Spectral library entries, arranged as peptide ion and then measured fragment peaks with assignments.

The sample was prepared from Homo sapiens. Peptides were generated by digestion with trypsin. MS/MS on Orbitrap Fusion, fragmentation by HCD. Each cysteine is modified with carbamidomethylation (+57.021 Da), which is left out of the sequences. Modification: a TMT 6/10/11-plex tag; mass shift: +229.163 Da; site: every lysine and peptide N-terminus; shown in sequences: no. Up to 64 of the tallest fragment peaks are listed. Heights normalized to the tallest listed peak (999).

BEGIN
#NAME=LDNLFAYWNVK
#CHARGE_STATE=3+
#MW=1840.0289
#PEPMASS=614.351
120.08 (495) (imm. F)
132.08 (42)
136.08 (588) (imm. Y)
159.09 (719) (imm. W)
170.06 (51)
173.46 (146)
174.05 (30)
186.12 (27)
187.09 (38)
191.08 (53)
207.11 (29)
230.17 (154) (tag ion)
284.10 (84)
301.13 (74) (int. WN)
322.15 (61) (int. YW-28)
343.21 (36)
343.25 (24) (b1)
350.15 (55) (int. YW)
371.21 (45)
376.28 (799) (y1)
379.72 (30) (y4-17(2+))
400.28 (25)
416.74 (76)
452.26 (35)
458.28 (96) (b2)
464.19 (30) (int. YWN)
475.34 (427) (y2)
485.33 (42)
489.36 (38)
523.34 (107)
555.33 (24)
560.40 (43)
572.32 (333) (b3)
572.36 (87) (y3-17)
575.37 (24)
588.38 (24)
589.39 (803) (y3)
600.36 (106)
608.68 (59) (prec-17(3+))
622.41 (33)
626.37 (51)
626.83 (66)
657.41 (158) (a4)
673.37 (33)
685.41 (796) (b4)
723.46 (52)
740.95 (28)
758.44 (116) (y4-17)
775.47 (370) (y4)
786.45 (25)
790.46 (38)
793.42 (25)
804.48 (72) (a5)
832.48 (509) (b5)
875.52 (76) (a6)
902.51 (38)
903.51 (999) (b6)
921.50 (38) (y5-17)
938.53 (135) (y5)
991.51 (51)
992.54 (26) (y6-17)
1009.56 (59) (y6)
1038.58 (103) (a7)
1066.58 (453) (b7)
END
Confidence: 99%

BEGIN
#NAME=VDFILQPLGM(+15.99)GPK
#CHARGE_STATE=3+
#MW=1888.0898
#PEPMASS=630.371
101.07 (66) (imm. Q)
110.07 (38)
120.08 (42) (imm. F)
124.04 (31)
136.08 (21)
173.45 (52)
173.46 (65)
183.15 (202) (int. PL-28)
188.04 (24)
205.06 (41) (int. GM(+15.99))
211.14 (75) (int. PL)
230.17 (116) (tag ion)
237.17 (39) (y2(2+))
242.15 (93) (int. LQ)
248.18 (26)
268.17 (123) (int. PLG)
301.24 (21) (a1)
318.19 (20)
329.24 (38) (b1)
335.71 (23)
339.20 (33) (y4(2+))
352.71 (23)
376.28 (182) (y1)
379.20 (28)
408.22 (23)
409.25 (58)
415.20 (47) (int. PLGM(+15.99))
429.24 (22)
440.78 (76) (y7-64(2+))
444.27 (189) (b2)
472.78 (229) (y7(2+))
473.33 (297) (y2)
489.36 (25)
495.80 (24)
496.31 (22)
527.80 (30)
530.35 (496) (y3)
539.00 (21)
563.34 (40) (a3)
591.33 (458) (b3)
609.04 (19) (prec-64(3+))
609.37 (28) (prec-64(3+) iso1)
613.39 (86) (y4-64)
643.39 (27)
665.35 (37)
670.41 (363) (y5-64)
676.42 (105) (a4)
677.38 (75)
703.41 (34)
704.42 (999) (b4)
725.40 (21)
734.41 (379) (y5)
773.46 (30)
783.49 (69) (y6-64)
787.80 (27)
789.51 (45) (a5)
807.99 (21)
817.50 (557) (b5)
834.53 (105)
847.49 (72) (y6)
880.55 (285) (y7-64)
917.57 (103) (a6)
944.55 (266) (y7)
945.56 (766) (b6)
END
Confidence: 99%

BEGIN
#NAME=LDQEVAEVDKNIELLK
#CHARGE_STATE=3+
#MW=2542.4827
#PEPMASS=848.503
173.46 (181)
200.09 (173)
230.17 (593) (tag ion)
296.20 (287)
313.18 (999)
315.26 (86) (a1)
343.25 (139) (b1)
371.16 (255)
376.17 (114)
376.28 (502) (y1)
414.20 (95)
426.26 (179)
442.19 (156)
458.28 (483) (b2)
489.36 (172) (y2)
495.28 (202)
505.32 (142)
586.34 (97) (b3)
602.45 (199) (y3)
636.39 (126)
642.38 (158)
658.44 (702) (y7(2+))
715.38 (199) (b4)
731.49 (212) (y4)
756.42 (246)
759.40 (255)
759.90 (302)
765.49 (131) (y9(2+))
793.45 (86) (b10(2+))
794.91 (83)
795.42 (130)
814.45 (133) (b5)
842.50 (147) (prec-18(3+))
842.83 (367) (prec-17(3+))
844.57 (101) (y5)
850.47 (212) (b11(2+))
865.53 (152) (y11(2+))
885.49 (114) (b6)
893.01 (94)
907.01 (113) (b12(2+))
912.51 (354)
915.06 (142) (y12(2+))
958.62 (92) (y6)
971.54 (178) (b13(2+))
979.99 (141)
980.49 (196)
1014.54 (141) (b7)
1028.07 (122) (b14(2+))
1028.58 (185) (b14(2+) iso1)
1043.55 (281)
1044.12 (213)
1044.54 (223)
1084.61 (128) (b15(2+))
1101.13 (168) (y15(2+))
1142.62 (173)
1157.66 (104)
1158.17 (144)
1184.67 (100)
1193.19 (320)
1193.69 (807)
1228.63 (316) (b9)
1289.69 (118)
1517.78 (250)
1518.79 (265)
END
Confidence: 99%

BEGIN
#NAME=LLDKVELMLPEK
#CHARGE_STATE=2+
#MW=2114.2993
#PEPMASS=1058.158
117.57 (118)
117.58 (49)
117.63 (146)
117.63 (65)
117.68 (88)
117.69 (41)
173.15 (29)
173.46 (107)
230.17 (467) (tag ion)
315.26 (41) (a1)
343.25 (119) (b1)
376.28 (341) (y1)
456.34 (89) (b2)
571.37 (332) (b3)
578.87 (38) (b6(2+))
602.37 (999) (y3)
635.41 (70) (b7(2+))
700.93 (106) (b8(2+))
715.46 (249) (y4)
757.48 (138) (b9(2+))
772.98 (379) (y9(2+))
830.50 (62) (y10(2+))
846.50 (157) (y5)
871.03 (31)
887.03 (89) (y11(2+))
900.63 (47) (a4)
928.62 (163) (b4)
943.59 (64)
959.58 (117) (y6)
979.59 (78)
999.70 (57) (a5)
1027.69 (146) (b5)
1035.16 (27)
1049.15 (128) (prec-18(2+))
1088.62 (153) (y7)
1128.74 (36) (a6)
1156.73 (273) (b6)
1171.69 (35)
1187.69 (73) (y8)
1241.82 (33) (a7)
1243.72 (48)
1246.75 (40)
1269.82 (246) (b7)
1356.82 (58)
1358.82 (73)
1372.86 (52) (a8)
1387.82 (31)
1389.82 (27)
1390.83 (28)
1400.86 (402) (b8)
1485.95 (43) (a9)
1513.94 (461) (b9)
1544.95 (105) (y9)
1545.95 (111) (y9 iso1)
1659.98 (47) (y10)
1740.04 (77) (b11)
1741.04 (96) (b11 iso1)
1773.06 (36) (y11)
1774.06 (50) (y11 iso1)
1886.14 (63)
1942.17 (38)
1957.18 (67)
1958.18 (231)
1959.18 (305)
END
Confidence: 99%

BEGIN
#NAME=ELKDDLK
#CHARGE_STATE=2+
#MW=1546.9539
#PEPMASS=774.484
110.07 (167)
136.08 (40)
156.12 (36)
158.14 (30)
159.13 (48)
173.45 (102)
173.46 (140)
176.16 (52)
230.17 (414) (tag ion)
248.18 (477)
306.68 (69)
320.67 (33)
359.21 (75) (b1)
376.28 (193) (y1)
383.70 (36)
392.70 (44)
428.22 (106)
489.36 (406) (y2)
503.28 (40)
505.32 (35)
530.31 (182) (b5(2+))
585.16 (42)
595.38 (80) (y6(2+))
604.39 (213) (y3)
635.84 (35)
686.91 (34)
695.42 (66)
695.93 (154)
697.43 (70)
714.92 (53)
715.41 (447)
716.92 (372)
719.41 (61) (y4)
740.37 (37)
753.46 (32)
753.79 (200)
754.12 (46)
765.48 (167) (prec-18(2+))
782.21 (32)
786.72 (37)
799.90 (38)
829.55 (51) (b3)
855.44 (61)
922.55 (31)
944.58 (291) (b4)
987.48 (49)
1058.61 (40)
1059.61 (507) (b5)
1076.67 (41) (y5)
1172.69 (49) (b6)
1189.75 (82) (y6)
1190.73 (41)
1272.70 (37)
1273.70 (44)
1274.70 (46)
1275.70 (51)
1318.80 (145)
1371.83 (30)
1372.83 (85)
1373.81 (70)
1375.82 (49)
1389.84 (590)
1390.84 (999)
1393.85 (392)
END
Confidence: 99%

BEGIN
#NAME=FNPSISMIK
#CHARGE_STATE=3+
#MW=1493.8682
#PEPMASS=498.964
104.05 (115) (imm. M)
120.08 (28) (imm. F)
136.08 (42)
143.08 (88)
157.10 (24)
159.09 (21)
167.08 (63)
173.46 (41)
183.11 (19) (int. SI-18)
191.08 (107) (int. SM-28)
201.12 (22) (int. SI)
217.14 (46)
219.08 (63) (int. SM)
230.17 (150) (tag ion)
248.18 (40)
294.67 (31)
306.67 (74)
315.18 (134)
315.68 (26)
320.67 (159)
324.19 (95)
329.18 (279)
338.19 (57)
349.24 (23) (a1)
371.73 (24)
375.27 (39)
376.28 (923) (y1)
377.24 (105) (b1)
385.72 (36)
394.26 (22)
420.23 (25)
420.73 (19)
429.24 (43)
438.24 (53)
446.26 (22)
463.29 (34) (a2)
477.32 (21)
488.36 (40)
489.36 (999) (y2)
490.28 (40)
491.28 (881) (b2)
523.80 (32)
588.33 (37) (b3)
604.82 (20)
620.40 (291) (y3)
645.35 (18)
647.37 (120) (a4)
656.36 (25)
657.36 (484) (b4-18)
674.36 (24)
675.37 (640) (b4)
689.42 (43) (y4-18)
706.44 (30)
707.43 (766) (y4)
760.46 (111) (a5)
770.44 (28) (b5-18)
788.45 (161) (b5)
820.52 (137) (y5)
847.49 (19) (a6)
857.47 (225) (b6-18)
875.48 (215) (b6)
978.53 (18) (a7)
988.51 (29) (b7-18)
1006.52 (49) (b7)
END
Confidence: 99%